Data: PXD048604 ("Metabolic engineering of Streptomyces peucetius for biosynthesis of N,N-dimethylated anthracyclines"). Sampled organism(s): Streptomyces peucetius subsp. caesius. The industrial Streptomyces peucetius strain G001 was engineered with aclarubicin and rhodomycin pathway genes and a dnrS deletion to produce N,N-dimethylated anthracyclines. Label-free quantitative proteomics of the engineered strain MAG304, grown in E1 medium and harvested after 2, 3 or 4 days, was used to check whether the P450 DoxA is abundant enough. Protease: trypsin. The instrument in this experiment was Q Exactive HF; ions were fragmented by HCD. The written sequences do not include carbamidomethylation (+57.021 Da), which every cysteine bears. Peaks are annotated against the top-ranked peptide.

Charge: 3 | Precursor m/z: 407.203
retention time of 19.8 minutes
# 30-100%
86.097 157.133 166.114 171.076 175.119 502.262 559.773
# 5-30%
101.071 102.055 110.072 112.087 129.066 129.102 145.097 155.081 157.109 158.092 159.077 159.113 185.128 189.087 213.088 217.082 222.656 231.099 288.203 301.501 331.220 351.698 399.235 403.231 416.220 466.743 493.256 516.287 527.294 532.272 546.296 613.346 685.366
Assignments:
imm(L/I) 86.097
imm(E) 102.055
imm(R-17) 112.087
y1-18 157.109
y1-17 158.092
y2^2+ 166.114
y1 175.119
a2 189.087
internal-TE-18 213.088
b2 217.082
y3^2+ 222.656
internal-TE 231.099
y2 331.220
y5^2+ 351.698
internal-ELR 399.235
y6^2+ 416.220
y7^2+ 466.743
y8-18^2+ 493.256
y8^2+ 502.262
y9^2+ 559.773
y5-17 685.366
ID: TDATEEELRR, confident
Chemical formula: C48H82N16O21; Matched intensity: 63%; Bond coverage: 8 of 9